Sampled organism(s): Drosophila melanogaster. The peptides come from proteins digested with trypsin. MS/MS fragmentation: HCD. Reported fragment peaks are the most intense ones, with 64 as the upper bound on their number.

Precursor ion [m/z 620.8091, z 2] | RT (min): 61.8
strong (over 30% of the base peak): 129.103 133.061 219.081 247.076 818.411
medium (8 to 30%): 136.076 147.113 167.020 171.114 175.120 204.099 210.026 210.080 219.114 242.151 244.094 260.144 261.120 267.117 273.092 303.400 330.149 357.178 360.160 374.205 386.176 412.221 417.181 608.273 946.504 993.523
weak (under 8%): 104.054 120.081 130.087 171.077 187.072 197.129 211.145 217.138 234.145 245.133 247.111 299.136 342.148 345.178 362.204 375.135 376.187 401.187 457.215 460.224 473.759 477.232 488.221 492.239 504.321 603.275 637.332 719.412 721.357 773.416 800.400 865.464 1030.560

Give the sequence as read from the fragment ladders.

For the precursor at m/z 620.8091 in charge state 2+, the neutral mass is 1239.604 Da.

For the y series, read from the C-terminus and start from water plus a proton (19.018):
y1 147.113: +128.095 = K
y2 234.145: +87.032 = S
y3 362.204: +128.059 = Q
y4 477.232: +115.028 = D
y5 608.273: +131.041 = M
y6 721.357: +113.084 = L/I
y7 818.411: +97.054 = P
y8 946.504: +128.093 = K
The gap from the last y ion to the whole peptide (MH+) is 294.11, which corresponds to a gap that may be F + M(+15.99), or M + Y (this step gives no order)

Putting the steps together: (294.11 Da)KPLMDQSK. This is not a full sequence. Each L may be isoleucine.

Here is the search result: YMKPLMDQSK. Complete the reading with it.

Gap 294.11 -> YM (294.104)
Total: 1239.599 Da calculated, 1239.604 Da from the precursor.

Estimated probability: 99%
Fragment ions: y1 +K at 147.113, y2 +S at 234.145, y3 +Q at 362.204, y4 +D at 477.232, y5 +M at 608.273, y6 +L at 721.357, y7 +P at 818.411, y8 +K at 946.504, y8(2+) at 473.759, y1-18 at 129.103, y1-17 at 130.087, y3-17 at 345.178, y7-18 at 800.400, a2 at 267.117, internal LMD at 360.160, internal MDQ at 375.135, internal PLMD at 457.215, internal LMDQ at 488.221, imm(M) at 104.054, imm(Y) at 136.076